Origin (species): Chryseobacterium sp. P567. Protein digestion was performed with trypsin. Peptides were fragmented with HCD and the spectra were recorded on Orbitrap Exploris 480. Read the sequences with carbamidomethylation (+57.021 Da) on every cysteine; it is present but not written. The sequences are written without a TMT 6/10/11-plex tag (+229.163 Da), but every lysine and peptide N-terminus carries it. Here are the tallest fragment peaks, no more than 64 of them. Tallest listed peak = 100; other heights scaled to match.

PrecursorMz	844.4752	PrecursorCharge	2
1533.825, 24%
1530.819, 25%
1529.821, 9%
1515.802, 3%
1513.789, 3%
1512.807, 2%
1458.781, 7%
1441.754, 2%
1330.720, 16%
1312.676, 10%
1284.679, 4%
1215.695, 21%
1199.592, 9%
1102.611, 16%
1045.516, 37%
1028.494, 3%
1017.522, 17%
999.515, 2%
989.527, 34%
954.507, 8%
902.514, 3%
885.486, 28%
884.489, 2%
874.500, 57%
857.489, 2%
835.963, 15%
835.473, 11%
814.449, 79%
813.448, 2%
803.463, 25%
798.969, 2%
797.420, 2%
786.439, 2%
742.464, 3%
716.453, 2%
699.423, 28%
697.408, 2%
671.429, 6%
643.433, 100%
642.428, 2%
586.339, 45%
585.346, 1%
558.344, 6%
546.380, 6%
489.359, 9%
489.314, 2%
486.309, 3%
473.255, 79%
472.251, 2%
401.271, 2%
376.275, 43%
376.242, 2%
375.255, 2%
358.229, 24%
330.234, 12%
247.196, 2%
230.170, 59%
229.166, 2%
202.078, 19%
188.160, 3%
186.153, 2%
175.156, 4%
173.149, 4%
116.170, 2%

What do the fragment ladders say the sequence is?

For precursor m/z 844.4752 and charge 2+: neutral mass 1686.936 Da.

y ladder from the C-terminus, baseline water + proton = 19.018:
y1 376.275: +357.257 = K(+229.16)
y2 489.359: +113.084 = L/I
y3 546.380: +57.021 = G
y4 643.433: +97.053 = P
y5 803.463: +160.030 = C(+57.02)
y6 874.500: +71.037 = A
y7 989.527: +115.027 = D
y8 1102.611: +113.084 = L/I
y9 1215.695: +113.084 = L/I
y10 1330.720: +115.025 = D
The gap from the last y ion to the whole peptide (MH+) is 357.22, which corresponds to Q with the terminal +229.16

b ladder, starting at 1.007 for a proton, read from the N-terminus:
b1 358.229: +357.222 = Q with the terminal +229.16
b2 473.255: +115.026 = D
b3 586.339: +113.084 = L/I
b4 699.423: +113.084 = L/I
b5 814.449: +115.026 = D
b6 885.486: +71.037 = A
b7 1045.516: +160.030 = C(+57.02)
b9 1199.592: +154.076 = tentatively G + P, order unknown
b10 1312.676: +113.084 = L/I
Difference between MH+ less water and the last b ion: 357.26 = K(+229.16)

The matched peptide reads QDLIDACPGLK and has a calculated mass of 1686.938 Da. These steps cannot tell L from I.

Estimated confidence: 0.99
Assignments:
cleaved tag	230.170
a1	330.234
b1	358.229
y1	376.275
b2	473.255
y2	489.359
y3	546.380
a3	558.344
b3	586.339
y4	643.433
a4	671.429
b4	699.423
y5-17	786.439
b5-17	797.420
y5	803.463
b5	814.449
prec-18^2	835.473
prec-17^2	835.963
a6	857.489
y6	874.500
b6	885.486
y7	989.527
a7	1017.522
b7-17	1028.494
b7	1045.516
y8	1102.611
b9	1199.592
y9	1215.695
a10	1284.679
b10	1312.676
y10	1330.720